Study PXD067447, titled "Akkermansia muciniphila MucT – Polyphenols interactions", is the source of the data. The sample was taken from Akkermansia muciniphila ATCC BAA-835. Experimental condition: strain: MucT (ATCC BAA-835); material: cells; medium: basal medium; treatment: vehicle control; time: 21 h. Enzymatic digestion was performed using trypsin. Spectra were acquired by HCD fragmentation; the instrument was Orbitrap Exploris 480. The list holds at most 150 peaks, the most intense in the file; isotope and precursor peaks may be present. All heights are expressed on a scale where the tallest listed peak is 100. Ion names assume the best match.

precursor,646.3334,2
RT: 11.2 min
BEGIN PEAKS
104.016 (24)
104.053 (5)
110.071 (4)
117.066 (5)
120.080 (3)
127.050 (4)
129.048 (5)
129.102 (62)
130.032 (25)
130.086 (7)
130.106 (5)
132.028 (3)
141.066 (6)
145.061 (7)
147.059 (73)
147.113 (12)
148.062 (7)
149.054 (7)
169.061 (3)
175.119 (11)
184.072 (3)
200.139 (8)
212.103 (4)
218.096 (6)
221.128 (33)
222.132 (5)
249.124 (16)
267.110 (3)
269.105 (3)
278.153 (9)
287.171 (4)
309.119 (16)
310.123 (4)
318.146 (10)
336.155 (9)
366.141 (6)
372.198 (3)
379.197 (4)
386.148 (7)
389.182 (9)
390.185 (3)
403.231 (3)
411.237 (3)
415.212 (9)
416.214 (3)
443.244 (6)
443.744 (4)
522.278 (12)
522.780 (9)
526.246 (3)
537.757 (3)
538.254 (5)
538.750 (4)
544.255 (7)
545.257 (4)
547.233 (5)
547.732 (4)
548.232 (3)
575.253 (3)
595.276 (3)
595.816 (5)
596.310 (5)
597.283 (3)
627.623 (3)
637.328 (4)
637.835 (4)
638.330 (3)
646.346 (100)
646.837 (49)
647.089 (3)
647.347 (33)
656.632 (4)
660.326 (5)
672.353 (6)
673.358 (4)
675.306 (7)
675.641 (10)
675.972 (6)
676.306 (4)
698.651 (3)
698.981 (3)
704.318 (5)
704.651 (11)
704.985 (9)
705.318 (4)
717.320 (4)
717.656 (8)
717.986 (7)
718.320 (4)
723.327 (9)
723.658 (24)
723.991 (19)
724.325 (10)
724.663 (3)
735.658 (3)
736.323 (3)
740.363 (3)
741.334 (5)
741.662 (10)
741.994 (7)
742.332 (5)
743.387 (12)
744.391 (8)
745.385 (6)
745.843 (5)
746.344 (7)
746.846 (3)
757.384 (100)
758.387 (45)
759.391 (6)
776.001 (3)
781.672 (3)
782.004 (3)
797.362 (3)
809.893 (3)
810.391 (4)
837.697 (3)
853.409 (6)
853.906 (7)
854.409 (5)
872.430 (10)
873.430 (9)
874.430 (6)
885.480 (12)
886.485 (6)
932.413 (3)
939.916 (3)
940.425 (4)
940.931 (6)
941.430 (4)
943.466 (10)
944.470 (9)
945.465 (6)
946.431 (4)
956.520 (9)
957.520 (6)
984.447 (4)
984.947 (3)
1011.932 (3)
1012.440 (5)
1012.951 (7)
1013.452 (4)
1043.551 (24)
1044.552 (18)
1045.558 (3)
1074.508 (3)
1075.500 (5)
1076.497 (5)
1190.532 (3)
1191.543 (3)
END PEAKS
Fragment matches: immonium F at 120.08, y1 at 175.12, a2 at 221.13, a2 isotope at 222.13, b2 at 249.12, int. SAK at 287.17, b3-H2O at 318.15, b3 at 336.16, y6^2+ at 379.20, b4-H2O at 389.18, b4-H2O isotope at 390.19, y3 at 403.23, y7^2+ at 443.24, y7^2+ isotope at 443.74, y9^2+ at 522.28, y9^2+ isotope at 522.78, y10^2+ at 595.82, precursor-H2O^2+ at 637.33, precursor-H2O^2+ isotope at 637.84, y5 at 660.33, y6-NH3 at 740.36, y6 at 757.38, y6 isotope at 758.39, y6 2nd isotope at 759.39, y7 at 885.48, y7 isotope at 886.49, y8 at 956.52, y8 isotope at 957.52, y9 at 1043.55, y9 isotope at 1044.55, y9 2nd isotope at 1045.56
Candidates: {"TFSAKPQEVER": "high"}
Elemental formula: C56H90N16O19
Error: -3.5 ppm
Share of listed intensity explained: 28%
Bond coverage: 8 of 10
Protein match: Large ribosomal subunit protein uL13 (rplM, B2URH4)
Protein positions: 3-13
Neutral mass: 1290.652 Da
Order not fixed by the main ion series: Q7-E8, V9-E10